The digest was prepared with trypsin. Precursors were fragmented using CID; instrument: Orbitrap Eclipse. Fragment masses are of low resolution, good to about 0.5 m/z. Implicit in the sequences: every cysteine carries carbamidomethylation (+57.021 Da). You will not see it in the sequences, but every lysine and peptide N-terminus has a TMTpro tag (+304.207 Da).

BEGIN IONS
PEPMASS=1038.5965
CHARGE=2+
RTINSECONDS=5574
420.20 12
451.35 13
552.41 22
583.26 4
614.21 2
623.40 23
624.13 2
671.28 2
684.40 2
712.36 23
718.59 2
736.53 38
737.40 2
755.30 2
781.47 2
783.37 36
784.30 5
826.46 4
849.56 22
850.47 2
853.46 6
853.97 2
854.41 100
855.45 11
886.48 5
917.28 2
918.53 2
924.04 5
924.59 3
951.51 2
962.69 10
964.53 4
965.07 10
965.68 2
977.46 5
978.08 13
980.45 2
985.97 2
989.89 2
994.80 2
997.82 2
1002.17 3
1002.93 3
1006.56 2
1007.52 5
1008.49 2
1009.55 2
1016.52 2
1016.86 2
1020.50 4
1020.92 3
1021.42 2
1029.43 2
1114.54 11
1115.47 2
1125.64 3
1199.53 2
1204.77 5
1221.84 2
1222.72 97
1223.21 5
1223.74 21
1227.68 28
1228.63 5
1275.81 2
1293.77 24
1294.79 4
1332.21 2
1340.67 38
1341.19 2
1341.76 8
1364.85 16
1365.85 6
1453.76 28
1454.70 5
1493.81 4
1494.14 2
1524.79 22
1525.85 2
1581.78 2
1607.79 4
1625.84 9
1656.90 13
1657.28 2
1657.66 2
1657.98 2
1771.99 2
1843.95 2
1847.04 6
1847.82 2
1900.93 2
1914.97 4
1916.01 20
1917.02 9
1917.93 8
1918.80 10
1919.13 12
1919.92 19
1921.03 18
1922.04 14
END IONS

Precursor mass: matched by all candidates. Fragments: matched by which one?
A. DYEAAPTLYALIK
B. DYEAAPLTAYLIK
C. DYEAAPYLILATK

Candidate C. How many b and y ions match? 14 for A, 14 for B and 24 for C.

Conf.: confident
Fragment matches:
ion	m/z
b1	420.20
y1	451.35
y2	552.41
b2	583.26
y3	623.40
b3	712.36
y4	736.53
y4 isotope	737.40
b4	783.37
b4 isotope	784.30
a5	826.46
y5	849.56
y5 isotope	850.47
b5	854.41
b5 isotope	855.45
b6	951.51
y6	962.69
b7	1114.54
b7 isotope	1115.47
y7	1125.64
y8-H2O	1204.77
y8	1222.72
b8	1227.68
b8 isotope	1228.63
y9-H2O	1275.81
y9	1293.77
y9 isotope	1294.79
b9	1340.67
y10	1364.85
y10 isotope	1365.85
b10	1453.76
b10 isotope	1454.70
y11	1493.81
b11	1524.79
b11 isotope	1525.85
b12-H2O	1607.79
b12	1625.84
y12	1656.90